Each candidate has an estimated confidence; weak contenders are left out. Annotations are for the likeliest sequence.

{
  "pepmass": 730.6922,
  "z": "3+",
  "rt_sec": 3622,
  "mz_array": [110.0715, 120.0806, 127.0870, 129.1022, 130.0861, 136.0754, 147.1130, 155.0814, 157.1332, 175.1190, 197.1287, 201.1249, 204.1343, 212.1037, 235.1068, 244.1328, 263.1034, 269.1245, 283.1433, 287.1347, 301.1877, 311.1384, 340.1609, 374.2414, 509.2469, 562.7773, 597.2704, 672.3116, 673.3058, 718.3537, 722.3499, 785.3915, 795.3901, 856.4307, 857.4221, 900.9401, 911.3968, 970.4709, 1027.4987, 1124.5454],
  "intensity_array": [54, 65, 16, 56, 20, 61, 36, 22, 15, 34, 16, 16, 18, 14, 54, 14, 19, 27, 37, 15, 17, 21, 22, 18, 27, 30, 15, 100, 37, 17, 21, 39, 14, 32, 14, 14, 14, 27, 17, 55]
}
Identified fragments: 175.1190 -> y1; 509.2469 -> y4; 672.3116 -> y5; 785.3915 -> y6; 856.4307 -> y7; 970.4709 -> y8; 1027.4987 -> y9; 1124.5454 -> y10; 562.7773 -> y10 2+; 311.1384 -> b2; 597.2704 -> b5; 283.1433 -> a2; 127.0870 -> int(PG-CO); 155.0814 -> int(PG); 212.1037 -> int(NP); 269.1245 -> int(NPG); 287.1347 -> int(SQA); 340.1609 -> int(PGNA); 120.0806 -> imm(F); 136.0754 -> imm(Y)
Sequence: FYSQAIELNPGNAIYYGNR (0.99)
Modified residues: none
Elemental formula: C100H144N26O30
Monoisotopic mass: 2189.0542 Da
Share of listed intensity explained: 58%
Cleavages seen: 10 of 18
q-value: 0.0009
Species: Mus musculus
Observed mass: 2189.055 Da
Order not fixed by the main ion series: F1-Y2, S3-A5, I6-N9, Y16-N18

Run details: The study covers Homo sapiens and Mus musculus. Mouse cerebellum lysed in 8 M urea, in-solution trypsin digestion, label-free nLC-ESI-MS/MS on Orbitrap Exploris 480; sacsin immunoprecipitation eluates from differentiated SH-SY5Y cells analysed on Q Exactive HF. The sample: strain: C57BL/6; material: cerebellum; genotype: wild type; extract: whole tissue lysate (8 M urea); method: Orbitrap Exploris 480. Cleaved with trypsin. Precursors were fragmented using HCD.